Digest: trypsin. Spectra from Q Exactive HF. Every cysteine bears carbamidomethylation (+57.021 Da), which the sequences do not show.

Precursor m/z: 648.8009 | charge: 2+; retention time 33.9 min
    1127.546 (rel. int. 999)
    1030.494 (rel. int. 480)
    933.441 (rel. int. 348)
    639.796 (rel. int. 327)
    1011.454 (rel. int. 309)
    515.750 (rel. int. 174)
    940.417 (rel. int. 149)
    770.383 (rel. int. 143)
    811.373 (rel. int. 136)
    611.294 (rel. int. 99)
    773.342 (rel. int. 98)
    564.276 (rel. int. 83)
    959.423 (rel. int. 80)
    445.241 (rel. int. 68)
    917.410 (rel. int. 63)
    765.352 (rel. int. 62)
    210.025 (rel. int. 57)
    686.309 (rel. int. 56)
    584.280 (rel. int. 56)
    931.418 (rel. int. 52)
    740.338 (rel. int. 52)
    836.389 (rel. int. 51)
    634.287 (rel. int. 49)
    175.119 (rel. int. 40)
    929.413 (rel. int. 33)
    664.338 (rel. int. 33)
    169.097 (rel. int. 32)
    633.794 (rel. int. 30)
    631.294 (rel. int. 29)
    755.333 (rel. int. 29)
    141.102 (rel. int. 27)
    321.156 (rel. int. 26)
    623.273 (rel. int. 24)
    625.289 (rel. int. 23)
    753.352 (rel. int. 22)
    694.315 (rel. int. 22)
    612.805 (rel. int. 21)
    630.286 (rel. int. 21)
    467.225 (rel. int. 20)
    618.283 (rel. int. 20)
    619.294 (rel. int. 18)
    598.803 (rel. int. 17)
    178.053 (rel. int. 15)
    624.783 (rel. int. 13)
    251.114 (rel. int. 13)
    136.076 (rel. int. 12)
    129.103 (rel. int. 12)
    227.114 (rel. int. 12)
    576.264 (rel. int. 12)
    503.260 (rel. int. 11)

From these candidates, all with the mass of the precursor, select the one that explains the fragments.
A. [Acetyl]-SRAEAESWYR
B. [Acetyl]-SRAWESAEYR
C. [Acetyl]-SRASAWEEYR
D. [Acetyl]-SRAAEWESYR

Answer: A
Ion types: b and y; matched: 10 for A, 7 for B, 6 for C and 6 for D.

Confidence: very likely, 85%
Assigned peaks:
y1 +R: 175.119
y4 +SWY: 611.294
y5 +E: 740.338
y6 +A: 811.373
y7 +E: 940.417
y8 +A: 1011.454
y9++ +R: 584.280
b6: 686.309
b7 +S: 773.342
b8 +W: 959.423
y2-NH3: 321.156
b7-H2O: 755.333
precursor-H2O++: 639.796
imm. Y: 136.076